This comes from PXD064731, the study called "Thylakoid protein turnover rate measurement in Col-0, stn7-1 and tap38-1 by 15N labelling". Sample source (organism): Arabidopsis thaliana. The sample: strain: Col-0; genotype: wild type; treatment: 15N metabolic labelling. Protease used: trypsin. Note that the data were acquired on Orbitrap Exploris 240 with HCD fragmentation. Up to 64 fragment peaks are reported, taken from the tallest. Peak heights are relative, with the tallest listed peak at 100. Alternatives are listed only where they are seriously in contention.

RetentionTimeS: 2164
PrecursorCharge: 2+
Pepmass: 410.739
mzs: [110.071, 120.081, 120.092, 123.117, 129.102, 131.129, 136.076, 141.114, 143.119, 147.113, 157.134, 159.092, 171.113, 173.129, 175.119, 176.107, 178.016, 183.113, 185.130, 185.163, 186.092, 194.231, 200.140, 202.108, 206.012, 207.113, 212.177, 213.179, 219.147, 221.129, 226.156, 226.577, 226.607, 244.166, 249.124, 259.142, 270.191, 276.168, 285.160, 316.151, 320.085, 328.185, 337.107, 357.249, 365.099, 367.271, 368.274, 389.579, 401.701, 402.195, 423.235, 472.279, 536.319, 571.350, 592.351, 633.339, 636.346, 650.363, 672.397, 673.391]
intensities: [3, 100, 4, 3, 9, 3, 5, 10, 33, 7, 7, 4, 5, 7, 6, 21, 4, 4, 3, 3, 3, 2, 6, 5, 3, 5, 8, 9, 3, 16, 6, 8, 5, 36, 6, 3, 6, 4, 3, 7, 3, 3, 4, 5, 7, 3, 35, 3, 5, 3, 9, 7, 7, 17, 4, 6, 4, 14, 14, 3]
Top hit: GLNLFTR (0.40); GINIFTR (0.40); something else (0.20)
Measured neutral mass: 819.463 Da
Fragment matches under the best match: F immonium 120.08, a2 143.12, b2 171.11, y1 175.12, y2-17 259.14, y2 276.17, b3 285.16, y3 423.24, y4 536.32, y5-17 633.34, y5 650.36